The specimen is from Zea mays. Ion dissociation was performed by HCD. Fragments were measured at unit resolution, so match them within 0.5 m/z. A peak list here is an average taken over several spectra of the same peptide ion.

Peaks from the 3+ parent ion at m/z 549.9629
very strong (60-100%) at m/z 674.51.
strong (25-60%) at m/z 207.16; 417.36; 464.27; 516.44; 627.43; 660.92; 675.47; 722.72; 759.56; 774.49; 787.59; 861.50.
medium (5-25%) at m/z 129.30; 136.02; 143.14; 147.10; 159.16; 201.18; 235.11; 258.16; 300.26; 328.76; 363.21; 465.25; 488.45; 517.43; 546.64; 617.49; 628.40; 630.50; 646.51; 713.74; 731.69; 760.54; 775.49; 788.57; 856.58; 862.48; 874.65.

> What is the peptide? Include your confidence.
{"RLFVTGLSFYTSEK": "99%"}

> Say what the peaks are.
674.51 = b6 | 861.50 = y7 | 627.43 = y5 | 675.47 = b6 isotope | 464.27 = y4 | 516.44 = b4 or y9^2 | 417.36 = b3 | 774.49 = y6 | 787.59 = b7 | 363.21 = y3 | 862.48 = y7 isotope | 628.40 = y5 isotope | 856.58 = b8-H2O | 646.51 = a6 | 617.49 = b5 | 775.49 = y6 isotope | 147.10 = y1 | 874.65 = b8 | 465.25 = y4 isotope | 788.57 = b7 isotope

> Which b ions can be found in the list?
b3, b5, b6, b7 and b8.